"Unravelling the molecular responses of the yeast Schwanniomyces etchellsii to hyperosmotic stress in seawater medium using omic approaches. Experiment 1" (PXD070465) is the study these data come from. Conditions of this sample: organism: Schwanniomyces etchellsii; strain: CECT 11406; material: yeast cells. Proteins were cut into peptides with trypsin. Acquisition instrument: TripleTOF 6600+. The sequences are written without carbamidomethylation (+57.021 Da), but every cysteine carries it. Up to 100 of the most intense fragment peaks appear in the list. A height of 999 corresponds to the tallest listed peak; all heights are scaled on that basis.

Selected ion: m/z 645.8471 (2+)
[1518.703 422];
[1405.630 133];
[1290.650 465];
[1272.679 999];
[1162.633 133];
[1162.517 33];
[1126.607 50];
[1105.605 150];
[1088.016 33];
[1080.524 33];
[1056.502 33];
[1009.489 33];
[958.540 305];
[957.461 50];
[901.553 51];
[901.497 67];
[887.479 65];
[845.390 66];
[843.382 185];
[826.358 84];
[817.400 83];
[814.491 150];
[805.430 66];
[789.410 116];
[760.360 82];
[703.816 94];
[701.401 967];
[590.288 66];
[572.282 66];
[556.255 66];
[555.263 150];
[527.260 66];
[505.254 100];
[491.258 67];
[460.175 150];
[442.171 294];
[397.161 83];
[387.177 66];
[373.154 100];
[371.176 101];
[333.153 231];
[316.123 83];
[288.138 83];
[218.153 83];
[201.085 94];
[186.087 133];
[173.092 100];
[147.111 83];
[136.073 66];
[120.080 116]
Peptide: QGFGSLPICIAK [almost certain, 99%]
Formula: C58H95N15O16S
Calculated mass: 1289.6802 Da
Mass error: -0.4 ppm
Bonds covered: 8 of 11
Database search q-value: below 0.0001
Neutral mass: 1289.680 Da
Fragment assignments:
- y6, 701.40
- y9, 958.54
- b3, 333.15
- b5-NH3, 460.18
- y7, 814.49
- y10, 1105.61
- b2, 186.09
- y11, 1162.63
- Imm-F, 120.08
- int PIC, 371.18
- b4-NH3, 373.15
- y1, 147.11
- y2, 218.15
- b3-NH3, 316.12
- y4, 491.26
- b6-H2O, 572.28
- b6, 590.29
- b10-NH3, 1056.50